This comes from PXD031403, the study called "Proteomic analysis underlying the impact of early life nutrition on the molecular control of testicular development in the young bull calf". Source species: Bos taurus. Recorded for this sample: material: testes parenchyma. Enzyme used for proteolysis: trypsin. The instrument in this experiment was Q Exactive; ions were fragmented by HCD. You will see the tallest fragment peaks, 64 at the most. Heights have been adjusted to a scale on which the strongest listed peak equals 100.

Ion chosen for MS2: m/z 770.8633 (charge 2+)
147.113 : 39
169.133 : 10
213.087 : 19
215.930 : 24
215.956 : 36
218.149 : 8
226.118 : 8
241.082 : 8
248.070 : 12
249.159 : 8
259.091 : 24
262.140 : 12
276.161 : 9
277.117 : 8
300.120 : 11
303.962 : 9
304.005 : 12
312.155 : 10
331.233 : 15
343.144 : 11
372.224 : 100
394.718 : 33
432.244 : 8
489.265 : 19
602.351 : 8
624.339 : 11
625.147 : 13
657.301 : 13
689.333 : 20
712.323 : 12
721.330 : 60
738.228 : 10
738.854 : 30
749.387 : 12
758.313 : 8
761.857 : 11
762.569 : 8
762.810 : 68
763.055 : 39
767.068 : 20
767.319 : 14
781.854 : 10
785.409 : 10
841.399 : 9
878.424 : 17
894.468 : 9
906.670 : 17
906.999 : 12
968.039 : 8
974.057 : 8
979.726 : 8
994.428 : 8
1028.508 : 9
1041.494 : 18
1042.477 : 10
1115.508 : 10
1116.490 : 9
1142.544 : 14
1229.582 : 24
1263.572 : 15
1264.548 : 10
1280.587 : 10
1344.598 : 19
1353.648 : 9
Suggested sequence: VPDSTYEM(ox)IGGLDK
Reliability: confident, 99%
Alternative assignments: none close
PTMs: oxidation on M8 | Calculated mass: 1539.7127 Da | Precursor error: -0.4 ppm | Share of listed intensity explained: 30% | Bond coverage: 12 of 13 | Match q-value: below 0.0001 | Taxon: Bos taurus | Neutral mass: 1539.712 Da | Residues whose order the peaks leave open: G11-L12
Ion assignments:
147.113 → y1 +K
262.140 → y2 +D
432.244 → y4 +GL
489.265 → y5 +G
602.351 → y6 +I
749.387 → y7 +M(ox)
878.424 → y8 +E
1041.494 → y9 +Y
1142.544 → y10 +T
1229.582 → y11 +S
1344.598 → y12 +D
721.330 → y13²⁺ +P
312.155 → b3 +VPD
689.333 → y13-CH4SO²⁺
712.323 → y13-H2O²⁺
169.133 → a2
761.857 → precursor-H2O²⁺
300.120 → int PDS